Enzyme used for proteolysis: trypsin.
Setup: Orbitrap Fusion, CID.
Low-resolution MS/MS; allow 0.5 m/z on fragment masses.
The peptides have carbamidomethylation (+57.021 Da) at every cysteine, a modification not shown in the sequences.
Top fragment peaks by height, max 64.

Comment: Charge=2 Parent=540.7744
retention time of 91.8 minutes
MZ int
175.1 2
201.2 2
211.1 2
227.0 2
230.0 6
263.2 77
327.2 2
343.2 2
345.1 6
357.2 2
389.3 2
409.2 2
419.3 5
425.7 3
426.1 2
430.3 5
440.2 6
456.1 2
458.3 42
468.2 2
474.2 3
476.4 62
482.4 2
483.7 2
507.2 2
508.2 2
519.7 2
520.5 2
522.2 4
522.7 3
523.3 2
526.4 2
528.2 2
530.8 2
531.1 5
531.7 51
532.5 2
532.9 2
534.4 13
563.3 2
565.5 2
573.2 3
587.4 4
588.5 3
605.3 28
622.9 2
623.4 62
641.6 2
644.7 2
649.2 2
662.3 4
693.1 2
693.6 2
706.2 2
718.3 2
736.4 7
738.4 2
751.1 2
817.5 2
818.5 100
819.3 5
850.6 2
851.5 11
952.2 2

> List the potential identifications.
GATDIFGRPF
Probability correct: 99%
Other contenders: none found

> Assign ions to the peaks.
230.0 b3+ | 263.2 y2+ | 345.1 b4+ | 419.3 y3+ | 430.3 a5+ | 440.2 b5-H2O+ | 458.3 b5+ or y4-H2O+ | 476.4 y4+ | 531.7 precursor-H2O++ | 587.4 b6-H2O+ | 605.3 b6+ | 623.4 y5+ | 662.3 b7+ | 736.4 y6+ | 818.5 b8+ | 819.3 b8+ iso1 | 851.5 y7+

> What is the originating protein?
Nitrate/nitrite transporter (AB1Y20_018069, A0AB34JQH5), residues 30 to 39.